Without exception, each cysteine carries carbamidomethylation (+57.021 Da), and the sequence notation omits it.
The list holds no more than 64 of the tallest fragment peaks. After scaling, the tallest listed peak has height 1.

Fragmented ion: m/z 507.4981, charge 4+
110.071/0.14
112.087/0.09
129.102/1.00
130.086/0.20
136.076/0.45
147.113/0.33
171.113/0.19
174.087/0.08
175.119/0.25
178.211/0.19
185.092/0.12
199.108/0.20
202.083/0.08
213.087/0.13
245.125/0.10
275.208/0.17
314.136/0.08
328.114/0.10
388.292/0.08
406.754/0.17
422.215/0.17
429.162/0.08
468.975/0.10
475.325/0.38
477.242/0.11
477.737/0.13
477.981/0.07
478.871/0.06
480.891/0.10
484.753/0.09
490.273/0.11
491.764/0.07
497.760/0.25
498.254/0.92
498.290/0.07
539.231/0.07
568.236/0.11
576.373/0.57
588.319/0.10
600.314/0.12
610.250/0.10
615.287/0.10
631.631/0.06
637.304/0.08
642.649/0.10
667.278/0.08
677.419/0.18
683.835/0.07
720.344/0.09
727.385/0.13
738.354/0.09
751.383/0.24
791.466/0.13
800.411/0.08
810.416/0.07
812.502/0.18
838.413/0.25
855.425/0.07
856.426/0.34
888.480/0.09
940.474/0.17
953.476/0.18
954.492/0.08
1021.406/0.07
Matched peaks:
mz,ion
147.113,y_1 +K
275.208,y_2 +K
388.292,y_3 +L
475.325,y_4 +S
576.373,y_5 +T
677.419,y_6 +T
791.466,y_7 +N
642.649,y_17³⁺
199.108,b_2 +TP
314.136,b_3 +D
429.162,b_4 +N[Deamidated]
129.102,y_1-H2O
130.086,y_1-NH3
888.480,y_8-NH3
683.835,y_12-NH3²⁺
610.250,b_11-NH3²⁺
667.278,b_12-NH3²⁺
171.113,a_2
328.114,internal PDN[Deamidated]
136.076,imm(Y)
Rank 1: TPDN[Deamidated]SKYSNNNNTTSLKK (long shot) or TPDNSKYSN[Deamidated]NNNTTSLKK (long shot) or TPDNSKYSNN[Deamidated]NNTTSLKK (long shot) or TPDNSKYSNNN[Deamidated]NTTSLKK (long shot)
The peaks do not settle the modification site.
Observed mass: 2025.963 Da

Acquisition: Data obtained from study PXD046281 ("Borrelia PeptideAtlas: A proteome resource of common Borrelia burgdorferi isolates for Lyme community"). The specimen is from Borreliella burgdorferi. Recorded for this sample: run type: fraction series; strain: B31-5A4; extract: total proteome, high pH reversed-phase fractionation; fraction: fraction 12.